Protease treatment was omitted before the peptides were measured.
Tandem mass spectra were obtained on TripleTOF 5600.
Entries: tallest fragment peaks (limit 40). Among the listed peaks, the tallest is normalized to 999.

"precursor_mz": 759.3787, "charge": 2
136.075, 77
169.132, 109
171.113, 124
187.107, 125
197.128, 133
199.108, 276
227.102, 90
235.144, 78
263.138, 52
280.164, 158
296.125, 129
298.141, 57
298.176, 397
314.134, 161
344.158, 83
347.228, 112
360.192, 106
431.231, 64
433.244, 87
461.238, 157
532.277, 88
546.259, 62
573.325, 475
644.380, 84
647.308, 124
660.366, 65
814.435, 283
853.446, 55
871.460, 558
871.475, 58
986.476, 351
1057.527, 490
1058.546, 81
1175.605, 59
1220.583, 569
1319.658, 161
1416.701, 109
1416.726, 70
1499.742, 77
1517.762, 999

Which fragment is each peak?
immonium Y	136.075
internal PV-28	169.132
a2	171.113
internal PV	197.128
b2	199.108
internal PE	227.102
internal VY-28	235.144
internal VY	263.138
b3-18	280.164
internal SPE-18	296.125
b3	298.176
internal SPE	314.134
y3	347.228
internal PVY	360.192
internal PVYA	431.231
a4	433.244
b4	461.238
b5	532.277
internal PVYAD	546.259
y5	573.325
b6	647.308
y6	660.366
y8	814.435
y9-18	853.446
y9	871.460
y10	986.476
y11	1057.527
y12	1220.583
y13	1319.658
y14	1416.701

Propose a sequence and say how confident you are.
TPVYADGPGSPESIK - 0.99

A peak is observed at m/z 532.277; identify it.
m/z 532.277 is labelled b5, which refers to the first 5 residues (TPVYA), charge 1+.